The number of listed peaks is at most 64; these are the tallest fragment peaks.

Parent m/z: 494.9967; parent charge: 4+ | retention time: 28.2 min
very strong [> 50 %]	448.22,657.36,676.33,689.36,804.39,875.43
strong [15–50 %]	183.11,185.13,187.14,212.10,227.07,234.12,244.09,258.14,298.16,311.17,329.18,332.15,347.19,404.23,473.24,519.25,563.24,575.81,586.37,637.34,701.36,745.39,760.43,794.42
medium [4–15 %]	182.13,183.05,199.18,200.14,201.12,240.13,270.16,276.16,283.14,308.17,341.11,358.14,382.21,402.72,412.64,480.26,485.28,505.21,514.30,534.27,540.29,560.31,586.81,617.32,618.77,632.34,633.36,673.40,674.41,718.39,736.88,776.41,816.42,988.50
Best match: DQNFAGATAIH[+57.0215]HPNVAEK (0.85)
Modifications: carbamidomethylation on H11; Elemental formula: C85H129N27O28; Precursor mass error: +3.9 ppm; Intensity explained: 27%; Bond coverage: 12 of 17; Protein match: Lysyl endopeptidase (Q7M135)
Peak labels: 276.16 y2; 347.19 y3; 560.31 y5; 657.36 y6; 329.18 y6++; 794.42 y7; 988.50 y8; 586.81 y10++; 637.34 y11++; 701.36 y13++; 736.88 y14++; 244.09 b2; 358.14 b3; 505.21 b4; 258.14 y2-H2O; 776.41 y7-H2O; 227.07 b2-NH3; 341.11 b3-NH3; 311.17 internal PNV; 382.21 internal PNVA; 480.26 internal TAIH[+57.0215]

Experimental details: Peptides were generated by digestion with trypsin. Instrument: Q Exactive (fragmentation by HCD).